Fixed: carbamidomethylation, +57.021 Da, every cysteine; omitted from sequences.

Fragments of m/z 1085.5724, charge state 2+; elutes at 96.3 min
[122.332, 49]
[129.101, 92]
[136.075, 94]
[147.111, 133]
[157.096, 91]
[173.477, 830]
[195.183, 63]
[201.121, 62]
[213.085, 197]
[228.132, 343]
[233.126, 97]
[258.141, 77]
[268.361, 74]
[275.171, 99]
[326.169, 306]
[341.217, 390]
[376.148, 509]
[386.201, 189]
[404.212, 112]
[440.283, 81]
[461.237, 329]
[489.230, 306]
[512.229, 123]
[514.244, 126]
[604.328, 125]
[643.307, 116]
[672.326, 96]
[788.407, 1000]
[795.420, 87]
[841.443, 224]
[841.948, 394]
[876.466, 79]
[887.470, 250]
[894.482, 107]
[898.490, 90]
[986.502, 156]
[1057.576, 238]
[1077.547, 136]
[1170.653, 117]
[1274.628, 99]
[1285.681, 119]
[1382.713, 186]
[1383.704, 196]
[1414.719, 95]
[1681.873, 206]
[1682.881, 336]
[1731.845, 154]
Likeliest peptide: YPDLPGLEDLGIVPSSIEQK, 99%
Modifications: none; Elemental formula: C98H156N22O33; Calculated monoisotopic mass: 2169.1205 Da; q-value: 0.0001; Protein: NADH dehydrogenase [ubiquinone] 1 alpha subcomplex subunit 9, mitochondrial (ROHU_022475, A0A498MTT4); Residues: 931-950; Taxon: Labeo rohita; Neutral mass: 2169.130 Da
Peak annotations:
[122.332, 49] ?
[129.101, 92] y1-H2O
[136.075, 94] Y immonium
[147.111, 133] y1
[157.096, 91] ?
[173.477, 830] ?
[195.183, 63] ?
[201.121, 62] internal SI
[213.085, 197] internal PD
[228.132, 343] ?
[233.126, 97] a2
[258.141, 77] y2-NH3
[268.361, 74] ?
[275.171, 99] y2
[326.169, 306] internal PDL
[341.217, 390] ?
[376.148, 509] b3
[386.201, 189] y3-H2O
[404.212, 112] y3
[440.283, 81] ?
[461.237, 329] a4
[489.230, 306] b4
[512.229, 123] internal PGLED
[514.244, 126] internal PSSIE
[604.328, 125] y5
[643.307, 116] b6
[672.326, 96] ?
[788.407, 1000] y7
[795.420, 87] ?
[841.443, 224] y16++
[841.948, 394] y16++ 13C
[876.466, 79] ?
[887.470, 250] y8
[894.482, 107] ?
[898.490, 90] ?
[986.502, 156] ?
[1057.576, 238] y10
[1077.547, 136] ?
[1170.653, 117] y11
[1274.628, 99] ?
[1285.681, 119] y12
[1382.713, 186] b13
[1383.704, 196] b13 13C
[1414.719, 95] y13
[1681.873, 206] y16
[1682.881, 336] y16 13C
[1731.845, 154] ?

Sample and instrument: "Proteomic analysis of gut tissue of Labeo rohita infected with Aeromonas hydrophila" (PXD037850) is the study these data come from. Organism of origin: Labeo rohita. Experimental condition: material: intestine tissue; treatment: vehicle (PBS injection); time: 48 hours post infection. Proteolysis was carried out with trypsin. Acquisition: HCD on Orbitrap Fusion.